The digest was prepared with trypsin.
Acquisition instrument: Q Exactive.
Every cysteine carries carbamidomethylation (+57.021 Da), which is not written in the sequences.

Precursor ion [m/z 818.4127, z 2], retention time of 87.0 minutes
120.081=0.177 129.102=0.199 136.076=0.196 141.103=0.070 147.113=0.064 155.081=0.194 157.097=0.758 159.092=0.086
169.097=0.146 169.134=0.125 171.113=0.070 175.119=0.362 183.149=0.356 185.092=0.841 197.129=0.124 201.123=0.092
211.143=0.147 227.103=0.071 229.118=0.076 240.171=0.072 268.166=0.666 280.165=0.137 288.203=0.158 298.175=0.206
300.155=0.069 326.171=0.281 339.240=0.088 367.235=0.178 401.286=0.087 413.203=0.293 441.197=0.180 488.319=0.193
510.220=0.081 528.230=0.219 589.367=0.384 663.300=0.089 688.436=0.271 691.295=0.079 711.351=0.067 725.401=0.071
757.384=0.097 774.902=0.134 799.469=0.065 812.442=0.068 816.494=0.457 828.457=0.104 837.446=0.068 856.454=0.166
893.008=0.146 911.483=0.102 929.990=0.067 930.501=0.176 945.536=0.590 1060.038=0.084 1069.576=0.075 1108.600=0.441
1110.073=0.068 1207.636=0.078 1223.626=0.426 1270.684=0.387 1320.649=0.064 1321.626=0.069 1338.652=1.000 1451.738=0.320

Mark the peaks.
y1 +R 175.119, y2 +L 288.203, y3 +L 401.286, y4 +S 488.319, y5 +T 589.367, y6 +V 688.436, y7 +Q 816.494, y8 +E 945.536, y9 +Y 1108.600, y10 +D 1223.626, y11 +D 1338.652, y12 +I 1451.738, y13²⁺ +P 774.902, b2 +SP 185.092, b3 +I 298.175, b4 +D 413.203, b5 +D 528.230, b6 +Y 691.295, y7-NH3 799.469, y11-H2O 1320.649, y11-NH3 1321.626, b3-H2O 280.165, b5-H2O 510.220, a2 157.097, a6 663.300, internal PI-CO 183.149, internal VT 201.123, internal PI 211.143, internal ID 229.118, internal PID 326.171, internal PIDD 441.197, immonium Y 136.076

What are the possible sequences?
- SPIDDYEQVTSLLR - very high